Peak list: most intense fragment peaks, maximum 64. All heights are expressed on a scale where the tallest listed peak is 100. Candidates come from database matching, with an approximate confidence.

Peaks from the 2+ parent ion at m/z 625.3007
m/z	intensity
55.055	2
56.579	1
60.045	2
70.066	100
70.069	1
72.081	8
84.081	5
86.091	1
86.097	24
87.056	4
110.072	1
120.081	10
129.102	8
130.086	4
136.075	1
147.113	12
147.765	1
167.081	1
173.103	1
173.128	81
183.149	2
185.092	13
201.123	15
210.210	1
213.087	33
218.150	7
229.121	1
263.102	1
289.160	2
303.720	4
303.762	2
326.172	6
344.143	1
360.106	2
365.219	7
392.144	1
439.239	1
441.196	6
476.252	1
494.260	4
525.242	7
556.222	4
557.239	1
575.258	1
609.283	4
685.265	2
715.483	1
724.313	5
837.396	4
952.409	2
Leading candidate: SLPDLDDEFAK - confident
Molecular formula: C55H84N12O21; Calculated monoisotopic mass: 1248.5874 Da; Explained intensity: 89%; Bonds covered: 8 of 10; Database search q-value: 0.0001; From protein: Trigger factor (tig, A0A3F3GZ32); Organism: Fructobacillus tropaeoli
Marked peaks:
- a1, 60.045
- Imm-P, 70.066
- Imm-K-17, 84.081
- Imm-L/I, 86.097
- Imm-F, 120.081
- y1-18, 129.102
- y1-17, 130.086
- y1, 147.113
- a2, 173.128
- internal PD-28, 185.092
- b2, 201.123
- internal PD, 213.087
- y2, 218.150
- internal LPD, 326.172
- internal DLD, 344.143
- internal DDE, 360.106
- y3, 365.219
- internal DEF, 392.144
- internal PDLD, 441.196
- y4-18, 476.252
- y4, 494.260
- y9(2+), 525.242
- internal PDLDD, 556.222
- y5, 609.283
- internal PDLDDE, 685.265
- y6, 724.313
- y7, 837.396

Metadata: The sample material stems from Fructobacillus tropaeoli. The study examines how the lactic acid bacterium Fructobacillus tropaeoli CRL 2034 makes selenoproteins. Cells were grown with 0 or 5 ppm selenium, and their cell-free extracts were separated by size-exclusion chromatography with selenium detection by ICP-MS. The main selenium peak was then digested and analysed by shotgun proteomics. Sample conditions: strain: CRL 2034; material: cell-free extract; medium: MRSf; time: 24 h growth; extract: size-exclusion chromatography selenium peak fraction, trypsin digest. Protease for the digest: trypsin. The spectra come from Q Exactive HF, and fragmentation was by HCD.